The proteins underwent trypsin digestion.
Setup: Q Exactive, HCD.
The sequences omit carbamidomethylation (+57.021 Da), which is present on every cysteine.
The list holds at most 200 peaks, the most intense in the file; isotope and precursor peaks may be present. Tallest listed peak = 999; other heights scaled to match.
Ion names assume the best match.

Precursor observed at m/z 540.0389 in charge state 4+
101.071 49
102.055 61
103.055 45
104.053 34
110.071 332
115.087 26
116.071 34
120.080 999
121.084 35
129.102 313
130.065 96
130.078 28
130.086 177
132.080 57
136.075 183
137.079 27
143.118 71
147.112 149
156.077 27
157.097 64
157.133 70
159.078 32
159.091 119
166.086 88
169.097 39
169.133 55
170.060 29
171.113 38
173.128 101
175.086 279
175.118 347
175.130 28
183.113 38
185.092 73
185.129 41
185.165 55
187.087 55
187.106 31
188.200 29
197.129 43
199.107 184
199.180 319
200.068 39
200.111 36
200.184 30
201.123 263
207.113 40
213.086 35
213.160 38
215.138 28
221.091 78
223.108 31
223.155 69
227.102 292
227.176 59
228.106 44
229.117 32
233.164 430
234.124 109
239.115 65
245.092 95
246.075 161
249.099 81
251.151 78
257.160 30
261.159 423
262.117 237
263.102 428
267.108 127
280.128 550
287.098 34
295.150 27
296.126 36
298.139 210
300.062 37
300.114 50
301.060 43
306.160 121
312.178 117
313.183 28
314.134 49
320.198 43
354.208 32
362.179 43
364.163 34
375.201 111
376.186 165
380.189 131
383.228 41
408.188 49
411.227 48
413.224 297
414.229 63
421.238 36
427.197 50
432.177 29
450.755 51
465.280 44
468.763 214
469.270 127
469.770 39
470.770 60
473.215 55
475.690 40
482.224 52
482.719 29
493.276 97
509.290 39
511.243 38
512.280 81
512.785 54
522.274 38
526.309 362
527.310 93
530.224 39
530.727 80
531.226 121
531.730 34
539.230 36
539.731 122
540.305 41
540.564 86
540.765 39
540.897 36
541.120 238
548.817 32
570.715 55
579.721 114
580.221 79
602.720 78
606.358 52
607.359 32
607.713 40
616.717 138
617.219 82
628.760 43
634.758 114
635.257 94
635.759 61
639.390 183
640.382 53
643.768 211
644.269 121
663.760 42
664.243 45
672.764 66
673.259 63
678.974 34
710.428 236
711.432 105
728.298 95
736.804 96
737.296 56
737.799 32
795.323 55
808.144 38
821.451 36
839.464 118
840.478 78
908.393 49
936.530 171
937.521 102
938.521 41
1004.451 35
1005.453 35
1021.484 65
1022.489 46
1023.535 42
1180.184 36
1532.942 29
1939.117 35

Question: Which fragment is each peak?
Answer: y1 (175.118) | y2 (312.178) | y3 (413.224) | y3^2 (207.113) | y4 (526.309) | y5 (639.390) | y5^2 (320.198) | y6 (710.428) | y7 (839.464) | y8 (936.530) | y8^2 (468.763) | y9 (1023.535) | y9^2 (512.280) | b2 (227.176) | b4 (493.276) | b5 (606.358) | b9 (1021.484) | b9^2 (511.243) | y2-NH3 (295.150) | y4-NH3 (509.290) | y7-H2O (821.451) | y7-H2O^2 (411.227) | b9-NH3 (1004.451) | a2 (199.180) | a4 (465.280) | int. PEA-H2O (280.128) | int. NGD (287.098) | int. PEA (298.139) | int. SPE (314.134) | int. LEH-H2O (362.179) | int. LEH (380.189) | E immonium (102.055) | H immonium (110.071) | a2 isotope (200.184) | y2 isotope (313.183) | y3 isotope (414.229) | y9^2 isotope (512.785) | y4 isotope (527.310) | b5 isotope (607.359) | y6 isotope (711.432) | b9-NH3 isotope (1005.453) | b9 isotope (1022.489)

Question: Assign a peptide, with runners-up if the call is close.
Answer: LLEHIENGDLSPEAIITHR, 0.99

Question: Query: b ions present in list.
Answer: b2, b4, b5 and b9.

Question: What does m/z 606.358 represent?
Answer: m/z: 606.358 | Ion: b5 | Description: the first 5 residues (LLEHI), charge 1+

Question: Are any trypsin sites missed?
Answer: None present.